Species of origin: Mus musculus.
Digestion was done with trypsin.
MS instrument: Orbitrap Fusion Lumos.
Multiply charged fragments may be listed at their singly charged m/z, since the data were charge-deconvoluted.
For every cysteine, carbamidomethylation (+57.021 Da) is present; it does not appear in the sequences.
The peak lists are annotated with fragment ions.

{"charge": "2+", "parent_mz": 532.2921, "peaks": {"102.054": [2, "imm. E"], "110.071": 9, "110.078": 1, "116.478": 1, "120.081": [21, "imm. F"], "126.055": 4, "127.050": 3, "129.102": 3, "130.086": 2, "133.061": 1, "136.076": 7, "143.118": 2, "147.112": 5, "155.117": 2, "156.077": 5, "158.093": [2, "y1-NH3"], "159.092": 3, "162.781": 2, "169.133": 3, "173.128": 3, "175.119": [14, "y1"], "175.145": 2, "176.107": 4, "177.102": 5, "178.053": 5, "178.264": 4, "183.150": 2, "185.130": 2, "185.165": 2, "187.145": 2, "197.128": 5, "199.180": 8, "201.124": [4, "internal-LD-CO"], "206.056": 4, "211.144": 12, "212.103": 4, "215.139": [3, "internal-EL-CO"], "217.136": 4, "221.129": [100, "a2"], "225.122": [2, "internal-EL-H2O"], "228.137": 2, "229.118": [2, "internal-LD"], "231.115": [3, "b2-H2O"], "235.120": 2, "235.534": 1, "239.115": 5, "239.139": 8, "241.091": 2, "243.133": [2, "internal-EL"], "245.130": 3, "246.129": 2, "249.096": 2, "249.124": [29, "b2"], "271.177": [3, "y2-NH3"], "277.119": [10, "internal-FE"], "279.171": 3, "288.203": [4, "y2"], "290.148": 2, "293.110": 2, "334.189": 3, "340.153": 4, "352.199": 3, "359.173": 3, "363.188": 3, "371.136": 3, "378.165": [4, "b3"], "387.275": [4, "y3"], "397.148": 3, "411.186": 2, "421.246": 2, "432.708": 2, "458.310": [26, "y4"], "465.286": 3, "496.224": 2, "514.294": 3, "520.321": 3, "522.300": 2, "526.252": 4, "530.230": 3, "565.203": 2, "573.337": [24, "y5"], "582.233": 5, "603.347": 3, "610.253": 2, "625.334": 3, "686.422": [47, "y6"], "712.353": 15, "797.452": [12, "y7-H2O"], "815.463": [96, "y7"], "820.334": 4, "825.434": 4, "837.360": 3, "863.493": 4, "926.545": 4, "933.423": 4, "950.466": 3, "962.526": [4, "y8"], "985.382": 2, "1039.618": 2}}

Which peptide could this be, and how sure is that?
1) TFELDAVLR	99%